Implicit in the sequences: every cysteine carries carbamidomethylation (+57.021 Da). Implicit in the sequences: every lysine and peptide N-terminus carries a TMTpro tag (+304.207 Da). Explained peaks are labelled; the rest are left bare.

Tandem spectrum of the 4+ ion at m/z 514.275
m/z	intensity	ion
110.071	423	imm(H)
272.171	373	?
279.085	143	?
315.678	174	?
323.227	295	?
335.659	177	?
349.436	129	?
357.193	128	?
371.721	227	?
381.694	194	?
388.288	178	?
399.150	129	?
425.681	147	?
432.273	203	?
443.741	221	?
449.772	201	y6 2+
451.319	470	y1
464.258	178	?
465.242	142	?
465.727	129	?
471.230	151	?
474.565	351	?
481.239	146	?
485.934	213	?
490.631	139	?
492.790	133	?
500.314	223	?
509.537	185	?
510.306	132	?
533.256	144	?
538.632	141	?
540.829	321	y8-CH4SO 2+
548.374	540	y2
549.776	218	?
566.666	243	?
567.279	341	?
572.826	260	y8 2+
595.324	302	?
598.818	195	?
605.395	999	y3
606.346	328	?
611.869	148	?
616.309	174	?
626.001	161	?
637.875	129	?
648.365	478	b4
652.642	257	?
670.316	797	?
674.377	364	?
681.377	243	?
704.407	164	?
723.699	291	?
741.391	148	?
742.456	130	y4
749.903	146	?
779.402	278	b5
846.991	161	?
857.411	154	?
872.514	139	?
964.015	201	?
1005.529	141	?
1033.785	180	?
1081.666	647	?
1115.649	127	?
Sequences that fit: {"AGTNMMM(+15.99)VGVHGPK": 0.90, "AGTNMM(+15.99)MVGVHGPK": 0.10}
Molecular formula: C75[13C]14H150N20[15N]4O24S3; Calculated monoisotopic mass: 2053.0768 Da; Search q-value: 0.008; Protein match: Filamin-C (FLNC, Q14315); Protein's organism: Homo sapiens; Measured neutral mass: 2053.071 Da; Order not shown by the fragments: A1-N4, M7-V8, G9-V10

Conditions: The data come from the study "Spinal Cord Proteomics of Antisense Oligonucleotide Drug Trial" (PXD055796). Sample: Homo sapiens. Recorded for this sample: run type: fraction series; material: spinal cord tissue; extract: high-pH reversed-phase peptide fraction; fraction: 23. Peptides were produced with trypsin as the protease. Acquisition: HCD on Orbitrap Astral.